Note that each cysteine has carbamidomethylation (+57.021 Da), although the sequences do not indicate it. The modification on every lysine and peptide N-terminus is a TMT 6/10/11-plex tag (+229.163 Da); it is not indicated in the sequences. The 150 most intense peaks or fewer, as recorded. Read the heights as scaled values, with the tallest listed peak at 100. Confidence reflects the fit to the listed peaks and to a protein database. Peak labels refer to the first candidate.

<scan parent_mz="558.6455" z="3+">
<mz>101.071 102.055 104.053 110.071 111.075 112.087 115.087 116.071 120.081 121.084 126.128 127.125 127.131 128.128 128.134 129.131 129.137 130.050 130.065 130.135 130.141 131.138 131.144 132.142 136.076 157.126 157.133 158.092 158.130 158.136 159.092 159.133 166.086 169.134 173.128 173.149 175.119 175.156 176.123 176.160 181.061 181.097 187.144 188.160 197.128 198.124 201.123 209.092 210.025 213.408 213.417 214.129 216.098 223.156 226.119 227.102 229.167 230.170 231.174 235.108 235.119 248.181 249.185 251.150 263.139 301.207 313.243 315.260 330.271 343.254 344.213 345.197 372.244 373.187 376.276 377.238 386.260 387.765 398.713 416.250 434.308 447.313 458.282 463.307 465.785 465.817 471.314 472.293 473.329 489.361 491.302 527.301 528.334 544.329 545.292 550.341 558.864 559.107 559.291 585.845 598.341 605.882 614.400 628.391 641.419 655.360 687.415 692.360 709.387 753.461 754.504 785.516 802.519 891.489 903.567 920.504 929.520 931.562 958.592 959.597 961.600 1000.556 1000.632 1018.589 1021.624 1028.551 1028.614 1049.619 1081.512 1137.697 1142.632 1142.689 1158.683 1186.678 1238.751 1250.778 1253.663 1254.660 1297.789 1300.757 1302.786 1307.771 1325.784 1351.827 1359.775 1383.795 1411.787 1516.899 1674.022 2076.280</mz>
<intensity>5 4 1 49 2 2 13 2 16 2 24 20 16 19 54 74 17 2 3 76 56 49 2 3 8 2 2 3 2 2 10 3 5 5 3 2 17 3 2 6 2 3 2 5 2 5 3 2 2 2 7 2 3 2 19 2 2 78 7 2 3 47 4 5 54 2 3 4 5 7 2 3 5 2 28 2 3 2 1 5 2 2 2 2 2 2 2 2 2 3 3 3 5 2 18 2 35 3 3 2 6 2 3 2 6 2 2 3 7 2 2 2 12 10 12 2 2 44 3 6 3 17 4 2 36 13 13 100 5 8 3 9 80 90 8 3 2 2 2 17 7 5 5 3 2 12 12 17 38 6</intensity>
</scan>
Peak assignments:
* 166.086 = y1 +F
* 263.139 = y2 +P
* 416.250 = b1 +W
* 545.292 = b2 +E
* 692.360 = b3 +F
* 1049.619 = b4 +K
* 1186.678 = b5 +H
* 1411.787 = b7 +PQ
* 373.187 = y3-H2O
* 1021.624 = a4
* 1158.683 = a5
* 1383.795 = a7
* 101.071 = imm. Q
* 102.055 = imm. E
* 110.071 = imm. H
* 120.081 = imm. F
* 159.092 = imm. W
* 230.170 = cleaved tag
* 126.128 = reporter
* 127.125 = reporter
* 127.131 = reporter
* 128.128 = reporter
* 128.134 = reporter
* 129.131 = reporter
* 129.137 = reporter
* 130.135 = reporter
* 130.141 = reporter
* 131.138 = reporter
* 131.144 = reporter
* 111.075 = imm. H 13C
* 121.084 = imm. F 13C
* 132.142 = reporter 13C
* 231.174 = cleaved tag 13C
Ranking:
- WEFKHPQPF - 0.99
Chemical formula: C77[13C]8H118N16[15N]2O17
Calculated monoisotopic mass: 1672.9131 Da
Bond coverage: 7 of 8
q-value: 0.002
Protein match: Bifunctional glutamate/proline--tRNA ligase (EPRS1, P07814)
Position in protein: 1153-1161
Species: Homo sapiens
Measured neutral mass: 1672.915 Da

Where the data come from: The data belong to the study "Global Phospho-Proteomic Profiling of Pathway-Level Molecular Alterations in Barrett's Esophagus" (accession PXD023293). The sample comes from Homo sapiens. Protein digestion was performed with trypsin. The data come from Q Exactive HF-X. The software merged each recognised isotope cluster into one peak at charge 1.